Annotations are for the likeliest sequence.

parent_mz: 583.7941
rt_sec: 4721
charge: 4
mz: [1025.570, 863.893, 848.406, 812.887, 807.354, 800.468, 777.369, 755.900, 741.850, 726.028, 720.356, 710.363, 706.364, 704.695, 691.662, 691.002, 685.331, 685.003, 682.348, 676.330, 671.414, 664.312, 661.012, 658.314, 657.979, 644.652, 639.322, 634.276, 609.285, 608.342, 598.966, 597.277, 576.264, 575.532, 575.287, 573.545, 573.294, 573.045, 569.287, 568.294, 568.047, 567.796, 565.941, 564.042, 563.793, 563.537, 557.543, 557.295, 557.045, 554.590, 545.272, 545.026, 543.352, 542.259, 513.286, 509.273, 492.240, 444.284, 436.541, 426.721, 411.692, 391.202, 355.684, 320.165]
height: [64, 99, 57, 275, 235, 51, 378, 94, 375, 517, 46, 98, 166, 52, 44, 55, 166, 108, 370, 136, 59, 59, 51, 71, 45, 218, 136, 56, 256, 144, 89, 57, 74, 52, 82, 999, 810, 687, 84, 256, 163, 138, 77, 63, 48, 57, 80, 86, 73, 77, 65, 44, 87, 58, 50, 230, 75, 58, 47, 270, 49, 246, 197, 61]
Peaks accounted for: 411.692 (b6++); 436.541 (b10+++); 444.284 (y4); 513.286 (y9++); 543.352 (y5); 554.590 (b13+++); 567.796 (prec-CH4SO++++); 568.047 (prec-CH4SO++++ 13C); 568.294 (prec-CH4SO++++ 13C2); 597.277 (b14+++); 598.966 (y15+++); 644.652 (y16+++); 671.414 (y6); 682.348 (y17+++); 706.364 (y12++); 726.028 (y18+++); 755.900 (y13++); 1025.570 (y9)
Peptide: [Carbamyl]-LMLHM[Oxidation]HVDRDPQEQVTPVK (confidence 0.50); or [Carbamyl]-LM[Oxidation]LHMHVDRDPQEQVTPVK (confidence 0.15)
Same sequence; the site is what is uncertain.
Observed mass: 2331.147 Da

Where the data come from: Sample species: Mus musculus. The sample: run type: fraction series; strain: C57BL/6; material: cerebellum; extract: synaptosome fraction; treatment: DSSO cross-linking; fraction: SCX fraction 18. Digest: trypsin. Instrument: LTQ Orbitrap Elite, CID.